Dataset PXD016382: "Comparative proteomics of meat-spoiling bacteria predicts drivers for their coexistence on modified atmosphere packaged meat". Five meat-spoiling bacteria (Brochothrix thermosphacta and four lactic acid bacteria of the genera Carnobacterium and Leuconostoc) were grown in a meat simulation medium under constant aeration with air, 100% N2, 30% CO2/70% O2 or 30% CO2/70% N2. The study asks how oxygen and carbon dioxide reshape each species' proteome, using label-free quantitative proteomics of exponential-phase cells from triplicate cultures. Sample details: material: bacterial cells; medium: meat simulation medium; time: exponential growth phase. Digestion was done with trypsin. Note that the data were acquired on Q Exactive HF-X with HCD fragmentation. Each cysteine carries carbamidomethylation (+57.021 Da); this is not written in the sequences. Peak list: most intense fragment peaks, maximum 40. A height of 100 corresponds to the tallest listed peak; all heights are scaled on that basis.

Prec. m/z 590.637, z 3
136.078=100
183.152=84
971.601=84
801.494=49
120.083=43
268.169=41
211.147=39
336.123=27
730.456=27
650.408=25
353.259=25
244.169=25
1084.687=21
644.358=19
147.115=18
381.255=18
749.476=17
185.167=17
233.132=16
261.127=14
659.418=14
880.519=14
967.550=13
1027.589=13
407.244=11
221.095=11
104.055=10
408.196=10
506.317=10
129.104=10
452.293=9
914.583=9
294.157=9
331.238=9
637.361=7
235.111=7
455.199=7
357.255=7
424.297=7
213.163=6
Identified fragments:
147.12 y1 +K
244.17 y2 +P
357.26 y3 +L
650.41 y6 +GVH
749.48 y7 +V
880.52 y8 +M
1027.59 y9 +F
644.36 y11++ +PY
221.10 b2 +YG
336.12 b3 +D
129.10 y1-H2O
407.24 internal GVHL
408.20 internal FPY
104.06 immonium M
120.08 immonium F
136.08 immonium Y
Call: YGDFPYFMVGVHLPK, almost certain
Modifications: none; Theoretical neutral mass: 1768.8647 Da; Explained intensity: 40%; Cleavages seen: 10 of 14; Source protein: Coproheme decarboxylase (hemQ, A0A1D2LJE6); Location: 224-238; Order not shown by the fragments: Y1-G2, P5-Y6, G10-H12